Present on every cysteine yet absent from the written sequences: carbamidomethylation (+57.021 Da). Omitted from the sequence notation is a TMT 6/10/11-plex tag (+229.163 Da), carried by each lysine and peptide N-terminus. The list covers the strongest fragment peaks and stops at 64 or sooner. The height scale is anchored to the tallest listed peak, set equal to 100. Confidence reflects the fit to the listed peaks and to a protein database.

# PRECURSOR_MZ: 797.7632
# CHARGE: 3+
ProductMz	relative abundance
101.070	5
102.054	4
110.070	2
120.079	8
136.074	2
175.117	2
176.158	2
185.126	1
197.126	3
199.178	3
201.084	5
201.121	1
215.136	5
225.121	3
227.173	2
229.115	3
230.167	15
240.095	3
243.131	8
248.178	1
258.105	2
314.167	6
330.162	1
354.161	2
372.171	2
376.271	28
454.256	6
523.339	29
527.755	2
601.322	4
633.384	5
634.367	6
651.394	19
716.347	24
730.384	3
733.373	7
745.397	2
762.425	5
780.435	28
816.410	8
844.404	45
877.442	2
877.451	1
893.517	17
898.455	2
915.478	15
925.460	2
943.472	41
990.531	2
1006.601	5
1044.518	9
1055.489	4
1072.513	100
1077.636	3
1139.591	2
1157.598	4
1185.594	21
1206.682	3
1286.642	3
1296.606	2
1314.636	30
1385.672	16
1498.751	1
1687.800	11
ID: SHFDQVEIEAIIEQFK (50%); alternatively SHFDQVEIEALIEQFK (50%)
Observed mass: 2390.268 Da
Fragment assignments, assuming the first: 101.07: Imm-Q | 102.05: Imm-E | 110.07: Imm-H | 120.08: Imm-F | 185.13: AI internal | 199.18: II-CO internal | 201.08: EA internal | 201.12: VE-CO internal | 215.14: EI-CO internal | 225.12: EI-H2O internal | 227.17: II internal | 229.12: VE internal | 230.17: whole tag | 240.10: EQ-H2O internal | 243.13: EI internal | 258.11: EQ internal | 314.17: IEA internal | 354.16: EIE-H2O internal | 372.17: EIE internal | 376.27: y1 | 454.26: b2 | 523.34: y2 | 527.76: b7-H2O^2+ | 601.32: b3 | 633.38: y3-H2O | 634.37: y3-NH3 | 651.39: y3 | 716.35: b4 | 762.43: y4-H2O | 780.44: y4 | 816.41: a5 | 844.40: b5 | 893.52: y5 | 915.48: a6 | 925.46: b6-H2O | 943.47: b6 | 1006.60: y6 | 1044.52: a7 | 1055.49: b7-NH3 | 1072.51: b7 | 1077.64: y7 | 1157.60: a8 | 1185.59: b8 | 1206.68: y8 | 1286.64: a9 | 1314.64: b9 | 1385.67: b10 | 1498.75: b11

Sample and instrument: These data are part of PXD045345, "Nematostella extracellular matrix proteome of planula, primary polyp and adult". The material is from Nematostella vectensis. Conditions of this sample: material: decellularized mesoglea (extracellular matrix). The digestion used trypsin. The spectra were recorded on Q Exactive.